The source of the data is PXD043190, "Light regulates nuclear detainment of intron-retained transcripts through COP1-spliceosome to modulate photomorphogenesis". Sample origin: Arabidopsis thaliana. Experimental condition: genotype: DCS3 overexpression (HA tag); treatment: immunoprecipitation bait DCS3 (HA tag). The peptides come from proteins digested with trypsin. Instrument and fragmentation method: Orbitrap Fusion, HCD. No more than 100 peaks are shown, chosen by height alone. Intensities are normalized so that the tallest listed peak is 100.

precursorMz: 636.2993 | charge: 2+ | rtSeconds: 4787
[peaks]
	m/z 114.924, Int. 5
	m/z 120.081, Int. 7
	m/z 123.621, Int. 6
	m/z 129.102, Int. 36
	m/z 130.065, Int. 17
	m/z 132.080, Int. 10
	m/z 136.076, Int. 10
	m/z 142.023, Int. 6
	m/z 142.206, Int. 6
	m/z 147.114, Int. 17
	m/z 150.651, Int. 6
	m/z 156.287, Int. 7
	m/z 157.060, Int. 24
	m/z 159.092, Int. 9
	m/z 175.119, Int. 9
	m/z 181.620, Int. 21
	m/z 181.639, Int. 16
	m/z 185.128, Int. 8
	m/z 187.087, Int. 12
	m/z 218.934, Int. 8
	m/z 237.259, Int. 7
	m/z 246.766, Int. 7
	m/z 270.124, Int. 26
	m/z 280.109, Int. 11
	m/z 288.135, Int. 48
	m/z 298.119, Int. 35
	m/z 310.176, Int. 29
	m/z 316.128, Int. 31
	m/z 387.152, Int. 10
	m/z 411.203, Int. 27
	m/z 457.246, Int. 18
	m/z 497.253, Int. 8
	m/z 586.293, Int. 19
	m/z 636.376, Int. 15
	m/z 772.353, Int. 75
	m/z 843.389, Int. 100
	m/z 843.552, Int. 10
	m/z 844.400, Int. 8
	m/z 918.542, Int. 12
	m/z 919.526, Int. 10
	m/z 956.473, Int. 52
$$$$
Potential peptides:
#1 EWLAGEEFYK: 99%
Modifications: none
Elemental formula: C61H82N12O18
Calculated monoisotopic mass: 1270.5870 Da
Precursor error: -2.3 ppm
Bond coverage: 7 of 9
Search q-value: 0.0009
Observed mass: 1270.584 Da
Stretches of unproven order: E1-W2, G5-E6
Ion assignments: imm. F 120.081, y1-H2O 129.102, imm. Y 136.076, y1 147.114, imm. W 159.092, internal LA 185.128, a2 288.135, b2-H2O 298.119, y2 310.176, b2 316.128, internal AGEE 387.152, b3-H2O 411.203, y3 457.246, y4 586.293, y6 772.353, y7 843.389, y7 isotope 844.400, y8 956.473